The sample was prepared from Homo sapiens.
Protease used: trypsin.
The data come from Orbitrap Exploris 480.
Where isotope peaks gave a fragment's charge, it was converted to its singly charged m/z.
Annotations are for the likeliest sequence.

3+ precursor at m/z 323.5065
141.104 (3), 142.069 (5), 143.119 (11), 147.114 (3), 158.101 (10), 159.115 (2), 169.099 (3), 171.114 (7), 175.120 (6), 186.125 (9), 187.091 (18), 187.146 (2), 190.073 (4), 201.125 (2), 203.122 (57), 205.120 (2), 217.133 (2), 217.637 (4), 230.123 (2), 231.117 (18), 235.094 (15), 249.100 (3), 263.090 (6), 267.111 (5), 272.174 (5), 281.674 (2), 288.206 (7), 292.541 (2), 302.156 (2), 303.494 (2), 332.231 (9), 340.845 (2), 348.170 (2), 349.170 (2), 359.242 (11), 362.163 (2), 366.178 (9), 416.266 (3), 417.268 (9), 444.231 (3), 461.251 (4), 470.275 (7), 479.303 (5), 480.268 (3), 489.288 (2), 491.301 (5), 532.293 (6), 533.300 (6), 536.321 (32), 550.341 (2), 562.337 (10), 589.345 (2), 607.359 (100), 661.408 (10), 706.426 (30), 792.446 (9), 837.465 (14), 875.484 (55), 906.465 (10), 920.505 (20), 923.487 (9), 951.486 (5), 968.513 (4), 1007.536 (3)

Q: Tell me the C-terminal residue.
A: Residue: lysine (K).

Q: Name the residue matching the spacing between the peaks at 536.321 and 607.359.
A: The interval measures 71.038 and matches alanine (A), residue mass 71.037.

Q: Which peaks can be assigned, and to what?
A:
* 147.114 = y1 +K
* 332.231 = y2 +K[Carbamidomethyl]
* 479.303 = y3 +F
* 536.321 = y4 +G
* 607.359 = y5 +A
* 706.426 = y6 +V
* 837.465 = y7 +M
* 263.090 = b2 +MM
* 362.163 = b3 +V
* 235.094 = a2
* 968.513 = parent
* 302.156 = int(MVA)
* 461.251 = int(AGFK[Carbamidomethyl])

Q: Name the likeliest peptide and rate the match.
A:
1. MMVAGFK[Carbamidomethyl]K 0.85

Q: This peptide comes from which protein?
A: Heterogeneous nuclear ribonucleoprotein U (HNRNPU, Q00839), residues 537 to 544.

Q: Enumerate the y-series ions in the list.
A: y1, y2, y3, y4, y5, y6 and y7.